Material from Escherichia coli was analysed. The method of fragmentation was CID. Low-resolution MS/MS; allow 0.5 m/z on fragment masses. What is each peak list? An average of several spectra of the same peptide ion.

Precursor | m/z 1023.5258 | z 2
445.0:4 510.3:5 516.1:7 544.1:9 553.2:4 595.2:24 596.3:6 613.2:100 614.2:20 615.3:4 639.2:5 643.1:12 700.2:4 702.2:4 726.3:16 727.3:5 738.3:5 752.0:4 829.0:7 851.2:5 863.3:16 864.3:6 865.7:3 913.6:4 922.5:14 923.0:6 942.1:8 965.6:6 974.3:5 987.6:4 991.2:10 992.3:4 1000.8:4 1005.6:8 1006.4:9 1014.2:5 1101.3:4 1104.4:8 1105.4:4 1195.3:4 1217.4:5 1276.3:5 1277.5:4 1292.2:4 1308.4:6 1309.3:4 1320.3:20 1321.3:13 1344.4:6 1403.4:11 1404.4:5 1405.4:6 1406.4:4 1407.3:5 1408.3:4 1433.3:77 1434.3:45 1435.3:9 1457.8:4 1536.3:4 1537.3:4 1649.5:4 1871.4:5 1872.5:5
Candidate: Q(pyro)WFVVGELLQHLPPEDR
ID confidence: 99%
Mods: cyclisation to pyroglutamate on Q1; Monoisotopic mass: 2045.0371 Da; Explained intensity: 70%; Bond coverage: 10 of 16; Source protein: Ribosomal RNA large subunit methyltransferase M (rlmM, P0ADR6); Position in protein: 69-85; Organism: Escherichia coli
Fragment annotation:
445.0 4 b3
510.3 5 ?
516.1 7 ?
544.1 9 b4
553.2 4 ?
595.2 24 y5-H2O
596.3 6 y5-H2O isotope
613.2 100 y5
614.2 20 y5 isotope
615.3 4 ?
639.2 5 ?
643.1 12 b5
700.2 4 b6
702.2 4 y12++
726.3 16 y6
727.3 5 y6 isotope
738.3 5 ?
752.0 4 ?
829.0 7 b7
851.2 5 ?
863.3 16 y7
864.3 6 y7 isotope
865.7 3 ?
913.6 4 ?
922.5 14 ?
923.0 6 ?
942.1 8 b8
965.6 6 ?
974.3 5 y8-NH3
987.6 4 ?
991.2 10 y8
992.3 4 y8 isotope
1000.8 4 ?
1005.6 8 ?
1006.4 9 ?
1014.2 5 ?
1101.3 4 ?
1104.4 8 y9
1105.4 4 y9 isotope
1195.3 4 ?
1217.4 5 y10
1276.3 5 ?
1277.5 4 ?
1292.2 4 ?
1308.4 6 ?
1309.3 4 ?
1320.3 20 b11
1321.3 13 b11 isotope
1344.4 6 ?
1403.4 11 y12
1404.4 5 y12 isotope
1405.4 6 ?
1406.4 4 ?
1407.3 5 ?
1408.3 4 ?
1433.3 77 b12
1434.3 45 b12 isotope
1435.3 9 ?
1457.8 4 ?
1536.3 4 ?
1537.3 4 ?
1649.5 4 ?
1871.4 5 ?
1872.5 5 ?